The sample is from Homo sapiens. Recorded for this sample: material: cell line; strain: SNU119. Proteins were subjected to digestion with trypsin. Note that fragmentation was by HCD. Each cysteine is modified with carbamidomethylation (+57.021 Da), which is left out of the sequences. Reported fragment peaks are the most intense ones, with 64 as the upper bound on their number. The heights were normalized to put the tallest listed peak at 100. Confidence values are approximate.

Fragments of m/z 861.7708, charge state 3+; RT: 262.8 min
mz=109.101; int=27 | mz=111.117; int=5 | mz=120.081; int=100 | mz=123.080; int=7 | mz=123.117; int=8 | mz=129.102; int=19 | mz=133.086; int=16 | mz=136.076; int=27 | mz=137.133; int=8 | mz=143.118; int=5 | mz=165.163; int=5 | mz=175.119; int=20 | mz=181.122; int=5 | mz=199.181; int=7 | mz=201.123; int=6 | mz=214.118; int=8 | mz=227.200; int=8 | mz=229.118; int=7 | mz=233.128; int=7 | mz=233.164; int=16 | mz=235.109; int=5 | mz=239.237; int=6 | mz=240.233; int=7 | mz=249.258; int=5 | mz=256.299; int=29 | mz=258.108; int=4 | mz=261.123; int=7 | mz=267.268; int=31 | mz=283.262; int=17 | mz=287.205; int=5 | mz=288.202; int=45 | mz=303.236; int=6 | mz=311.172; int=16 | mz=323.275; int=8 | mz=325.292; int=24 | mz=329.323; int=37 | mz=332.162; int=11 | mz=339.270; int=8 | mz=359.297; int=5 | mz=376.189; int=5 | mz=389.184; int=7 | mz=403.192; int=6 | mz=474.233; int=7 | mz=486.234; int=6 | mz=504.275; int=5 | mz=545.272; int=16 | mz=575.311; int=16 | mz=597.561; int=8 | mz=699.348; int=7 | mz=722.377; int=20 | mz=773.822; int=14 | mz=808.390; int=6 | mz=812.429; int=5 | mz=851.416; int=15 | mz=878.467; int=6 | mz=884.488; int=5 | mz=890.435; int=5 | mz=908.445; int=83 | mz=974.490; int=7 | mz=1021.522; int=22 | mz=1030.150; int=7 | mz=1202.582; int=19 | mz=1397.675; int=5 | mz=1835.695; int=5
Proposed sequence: [+43.0058]-GLPYAATIEDILDFLGEFATDIR, probability 99%
Modifications: carbamylation on the N-terminus | Formula: C118H179N27O38 | Calculated mass: 2582.2904 Da | Mass error: +0.1 ppm | Intensity explained: 53% | Protein: Epithelial splicing regulatory protein 1 (ESRP1, Q6NXG1) | Protein positions: 451-473 | Protein's organism: Homo sapiens | Observed mass: 2582.291 Da | Residues the ladder does not order: G1-L2, A6-F14, T20-D21
Assigned peaks: {"y1": 175.119, "y2": 288.202, "y4": 504.275, "y5": 575.311, "y6": 722.377, "y7": 851.416, "y8": 908.445, "y9": 1021.522, "b2": 214.118, "b3": 311.172, "b4": 474.233, "b5": 545.272, "y8-H2O": 890.435, "b7-H2O": 699.348, "b8-H2O": 812.429, "b13-H2O": 1397.675, "DI-CO internal": 201.123, "DI internal": 229.118, "PY-CO internal": 233.128, "YA internal": 235.109, "PY internal": 261.123, "PYA internal": 332.162, "LDF internal": 376.189, "imm(F)": 120.081, "imm(Y)": 136.076}